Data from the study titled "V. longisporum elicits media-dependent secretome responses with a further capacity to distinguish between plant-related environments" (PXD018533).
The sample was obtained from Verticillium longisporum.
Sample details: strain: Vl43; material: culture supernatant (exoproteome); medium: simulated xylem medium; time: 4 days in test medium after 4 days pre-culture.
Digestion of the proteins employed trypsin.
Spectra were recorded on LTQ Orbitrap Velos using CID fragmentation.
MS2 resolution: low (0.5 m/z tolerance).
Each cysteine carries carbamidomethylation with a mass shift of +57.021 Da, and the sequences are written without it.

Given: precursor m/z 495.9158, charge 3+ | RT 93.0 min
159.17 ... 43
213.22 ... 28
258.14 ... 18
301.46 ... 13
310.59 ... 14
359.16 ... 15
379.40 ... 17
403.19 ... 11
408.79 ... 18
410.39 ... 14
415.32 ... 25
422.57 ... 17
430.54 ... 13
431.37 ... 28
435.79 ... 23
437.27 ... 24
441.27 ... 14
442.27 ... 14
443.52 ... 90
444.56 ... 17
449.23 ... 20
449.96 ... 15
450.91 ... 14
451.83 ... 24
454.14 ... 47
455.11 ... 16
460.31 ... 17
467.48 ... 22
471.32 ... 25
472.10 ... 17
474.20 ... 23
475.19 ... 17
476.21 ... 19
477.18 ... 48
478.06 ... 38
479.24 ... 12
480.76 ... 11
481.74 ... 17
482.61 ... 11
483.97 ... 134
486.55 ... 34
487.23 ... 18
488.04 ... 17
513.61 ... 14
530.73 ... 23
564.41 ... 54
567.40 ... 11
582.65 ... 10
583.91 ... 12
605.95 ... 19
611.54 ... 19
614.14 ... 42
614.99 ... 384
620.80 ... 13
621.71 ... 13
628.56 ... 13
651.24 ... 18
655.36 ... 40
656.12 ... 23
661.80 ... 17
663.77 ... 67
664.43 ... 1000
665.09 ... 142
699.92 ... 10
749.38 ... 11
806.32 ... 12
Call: SAVTTEQWDAIHK
Match confidence: 99%
Molecular formula: C65H100N18O22; Theoretical neutral mass: 1484.7260 Da; Stretches of unproven order: S1-A2, T5-K13
Labelled peaks:
y11+++ or b8-H2O++ 443.52
y9++ 564.41
y10++ 614.99
y11-H2O++ 655.36
y11++ 664.43